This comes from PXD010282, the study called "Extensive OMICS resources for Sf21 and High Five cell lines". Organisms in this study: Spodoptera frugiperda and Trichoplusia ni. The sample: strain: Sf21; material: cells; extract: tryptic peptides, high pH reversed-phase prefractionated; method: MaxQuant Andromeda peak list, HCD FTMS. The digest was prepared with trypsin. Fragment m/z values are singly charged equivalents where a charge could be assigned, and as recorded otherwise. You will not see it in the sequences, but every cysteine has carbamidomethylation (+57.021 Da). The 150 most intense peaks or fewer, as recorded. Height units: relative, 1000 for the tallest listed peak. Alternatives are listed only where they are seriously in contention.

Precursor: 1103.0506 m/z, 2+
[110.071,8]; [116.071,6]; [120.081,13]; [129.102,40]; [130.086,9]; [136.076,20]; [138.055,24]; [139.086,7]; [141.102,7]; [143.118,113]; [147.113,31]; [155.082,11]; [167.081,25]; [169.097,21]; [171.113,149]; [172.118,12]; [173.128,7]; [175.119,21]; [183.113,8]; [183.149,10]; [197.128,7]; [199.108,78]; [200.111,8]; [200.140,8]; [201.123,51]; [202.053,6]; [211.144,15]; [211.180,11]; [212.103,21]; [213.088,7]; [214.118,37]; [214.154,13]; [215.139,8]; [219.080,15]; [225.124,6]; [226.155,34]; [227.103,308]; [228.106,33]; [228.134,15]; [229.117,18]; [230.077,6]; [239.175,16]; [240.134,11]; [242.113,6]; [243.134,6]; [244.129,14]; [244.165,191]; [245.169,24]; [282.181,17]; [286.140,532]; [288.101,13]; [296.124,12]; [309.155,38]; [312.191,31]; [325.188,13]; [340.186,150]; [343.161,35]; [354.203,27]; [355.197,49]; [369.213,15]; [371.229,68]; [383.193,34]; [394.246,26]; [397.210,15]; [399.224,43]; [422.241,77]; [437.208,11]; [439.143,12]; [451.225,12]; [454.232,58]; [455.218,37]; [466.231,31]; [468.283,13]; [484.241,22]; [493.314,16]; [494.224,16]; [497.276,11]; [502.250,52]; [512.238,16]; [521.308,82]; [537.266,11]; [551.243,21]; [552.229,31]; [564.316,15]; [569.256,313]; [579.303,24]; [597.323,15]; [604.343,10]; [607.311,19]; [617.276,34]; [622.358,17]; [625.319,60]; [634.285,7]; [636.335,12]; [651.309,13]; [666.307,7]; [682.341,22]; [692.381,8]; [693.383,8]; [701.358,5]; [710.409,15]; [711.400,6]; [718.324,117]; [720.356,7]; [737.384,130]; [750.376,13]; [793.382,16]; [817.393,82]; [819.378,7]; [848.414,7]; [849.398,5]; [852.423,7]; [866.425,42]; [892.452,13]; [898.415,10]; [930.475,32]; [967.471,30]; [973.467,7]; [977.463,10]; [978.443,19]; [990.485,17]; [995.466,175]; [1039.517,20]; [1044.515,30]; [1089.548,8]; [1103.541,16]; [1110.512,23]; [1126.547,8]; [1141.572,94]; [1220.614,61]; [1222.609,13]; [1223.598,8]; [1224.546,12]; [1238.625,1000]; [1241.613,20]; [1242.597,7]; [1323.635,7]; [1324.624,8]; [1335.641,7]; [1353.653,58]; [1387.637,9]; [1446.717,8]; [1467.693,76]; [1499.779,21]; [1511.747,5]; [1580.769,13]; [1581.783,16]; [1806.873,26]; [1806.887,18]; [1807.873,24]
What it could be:
#1 GIDLPEINDPPNIVTDEEPK 99%
Chemical formula: C96H153N23O36
Calculated mass: 2204.0849 Da
Mass error: +0.8 ppm
Observed mass: 2204.087 Da
Order not fixed by the main ion series: G1-I2, P5-E6
Ions assigned: y1-H2O (129.102); y1-NH3 (130.086); a2 (143.118); y1 (147.113); b2 (171.113); b2 M+1 (172.118); int VT-CO (173.128); int VT-H2O (183.113); int LP-CO (183.149); int PE-CO (199.108); int PE-CO M+1 (200.111); int IN-CO (200.140); int VT (201.123); int LP (211.144); int PN (212.103); int DP (213.088); int EI-CO (215.139); int EI-H2O (225.124); y2-H2O (226.155); int PE (227.103); int PE M+1 (228.106); int IN (228.134); int ID (229.117); int ND (230.077); int EI (243.134); y2 (244.165); y2 M+1 (245.169); b3 (286.140); int PPN (309.155); int PNI (325.188); int LPE (340.186); int IND (343.161); y3-H2O (355.197); a4 (371.229); b4 (399.224); int PPNI (422.241); int PEIN (454.232); y4-H2O (484.241); y4 (502.250); int PPNIV (521.308); int PEIND (569.256); a6 (597.323); b6-H2O (607.311); y5 (617.276); int PPNIVT (622.358); b6 (625.319); int PEINDP (666.307); y6 (718.324); y7 (817.393); y8 (930.475); b9 (967.471); y9 (1044.515); y10 (1141.572); y11-H2O (1220.614); y11 (1238.625); y12-H2O (1335.641); y12 (1353.653); y13 (1467.693); y14 (1580.769); y14 M+1 (1581.783); y16 (1806.873); y16 M+1 (1807.873)